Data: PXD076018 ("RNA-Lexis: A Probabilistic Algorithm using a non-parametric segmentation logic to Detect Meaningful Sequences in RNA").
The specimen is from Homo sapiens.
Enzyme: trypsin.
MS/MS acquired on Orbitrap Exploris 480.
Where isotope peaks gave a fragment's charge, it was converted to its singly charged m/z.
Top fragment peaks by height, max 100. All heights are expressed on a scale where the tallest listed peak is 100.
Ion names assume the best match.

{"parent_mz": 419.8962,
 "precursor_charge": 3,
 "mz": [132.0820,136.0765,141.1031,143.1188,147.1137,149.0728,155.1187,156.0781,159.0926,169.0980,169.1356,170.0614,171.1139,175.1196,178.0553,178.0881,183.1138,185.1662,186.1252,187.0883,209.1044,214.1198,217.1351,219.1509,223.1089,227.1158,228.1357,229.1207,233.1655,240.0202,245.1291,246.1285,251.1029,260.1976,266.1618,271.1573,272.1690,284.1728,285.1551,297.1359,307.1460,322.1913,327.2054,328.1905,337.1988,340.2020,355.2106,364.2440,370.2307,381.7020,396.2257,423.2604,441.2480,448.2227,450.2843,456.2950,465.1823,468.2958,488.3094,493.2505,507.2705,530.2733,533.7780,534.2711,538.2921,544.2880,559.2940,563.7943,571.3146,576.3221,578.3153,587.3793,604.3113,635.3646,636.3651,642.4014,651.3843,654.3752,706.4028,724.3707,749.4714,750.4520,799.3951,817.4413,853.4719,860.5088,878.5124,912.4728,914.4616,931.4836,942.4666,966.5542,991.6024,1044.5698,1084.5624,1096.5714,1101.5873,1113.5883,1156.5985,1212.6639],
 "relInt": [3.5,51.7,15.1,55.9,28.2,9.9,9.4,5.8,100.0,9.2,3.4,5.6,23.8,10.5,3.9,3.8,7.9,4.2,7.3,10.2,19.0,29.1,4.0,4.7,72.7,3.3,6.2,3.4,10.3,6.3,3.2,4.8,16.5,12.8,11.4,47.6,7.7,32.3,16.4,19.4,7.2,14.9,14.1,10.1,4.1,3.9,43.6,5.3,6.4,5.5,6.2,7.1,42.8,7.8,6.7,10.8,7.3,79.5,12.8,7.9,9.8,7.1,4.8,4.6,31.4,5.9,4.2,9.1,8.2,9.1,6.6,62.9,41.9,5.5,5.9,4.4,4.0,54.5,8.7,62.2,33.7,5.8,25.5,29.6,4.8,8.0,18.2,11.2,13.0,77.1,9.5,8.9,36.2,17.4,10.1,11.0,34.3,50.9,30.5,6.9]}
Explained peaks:
imm Y 136.0765
y1 147.1137
imm W 159.0926
a2 186.1252
b2 214.1198
y2-H2O 266.1618
y2 284.1728
int GIN 285.1551
int LAH 322.1913
b3 327.2054
y3-H2O 337.1988
y3 355.2106
b4 441.2480
int GINY 448.2227
y4-H2O 450.2843
y4 468.2958
int YWLA 534.2711
b5 604.3113
y5 654.3752
y6 817.4413
y7-NH3 914.4616
y7 931.4836
y8 1044.5698
y9-NH3 1084.5624
y9 1101.5873
Proposed peptide: [Carbamidomethyl]-VGINYWLAHK
Match probability: 90%
Mass error: +0.1 ppm; Explained intensity: 43%; Bonds covered: 9 of 9; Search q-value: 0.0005; Protein: Alpha-lactalbumin (LALBA, P00711); Stretches of unproven order: none